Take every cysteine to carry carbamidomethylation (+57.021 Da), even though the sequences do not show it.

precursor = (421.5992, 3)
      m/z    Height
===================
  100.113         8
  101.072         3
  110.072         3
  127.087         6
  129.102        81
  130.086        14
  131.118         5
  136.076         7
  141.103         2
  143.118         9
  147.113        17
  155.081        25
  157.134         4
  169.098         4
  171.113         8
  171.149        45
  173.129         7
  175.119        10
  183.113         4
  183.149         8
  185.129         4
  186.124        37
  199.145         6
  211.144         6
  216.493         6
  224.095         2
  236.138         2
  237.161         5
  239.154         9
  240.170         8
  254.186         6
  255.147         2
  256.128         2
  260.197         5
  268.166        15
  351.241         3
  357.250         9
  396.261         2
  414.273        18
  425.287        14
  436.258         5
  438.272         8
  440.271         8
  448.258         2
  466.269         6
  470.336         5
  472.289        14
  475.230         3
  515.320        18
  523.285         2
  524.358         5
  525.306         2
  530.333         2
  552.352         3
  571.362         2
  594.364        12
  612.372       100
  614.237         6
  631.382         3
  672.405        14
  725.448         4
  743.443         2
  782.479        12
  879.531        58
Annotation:
127.087,internal-PG-CO
129.102,y1-H2O
130.086,y1-NH3
143.118,internal-GI-CO
147.113,y1
155.081,internal-PG
171.113,internal-GI
171.149,a2
183.149,internal-IP-CO
186.124,internal-GK
199.145,b2
211.144,internal-IP
256.128,internal-PTG
260.197,y2
268.166,internal-PGI
357.250,y3
396.261,y4-H2O
414.273,y4
440.271,y9++
466.269,internal-PGIPT
515.320,y5
523.285,internal-PGIPTG
594.364,y6-H2O
612.372,y6
782.479,y8
879.531,y9
Candidate sequences:
  VVGKPGIPTGPIK [99%]
Monoisotopic mass: 1261.7758 Da
Error: -0.0 ppm
Bond coverage: 9 of 12
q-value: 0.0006
Source protein: Titin (Ttn, A2ASS6)

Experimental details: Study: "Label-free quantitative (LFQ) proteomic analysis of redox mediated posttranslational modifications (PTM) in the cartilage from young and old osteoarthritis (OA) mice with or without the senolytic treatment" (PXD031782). This one is from Mus musculus. Sample details: strain: C57BL/6; material: knee joint cartilage; health: osteoarthritis (anterior cruciate ligament transection). Proteolytic enzyme: trypsin. The spectra were recorded on Q Exactive HF.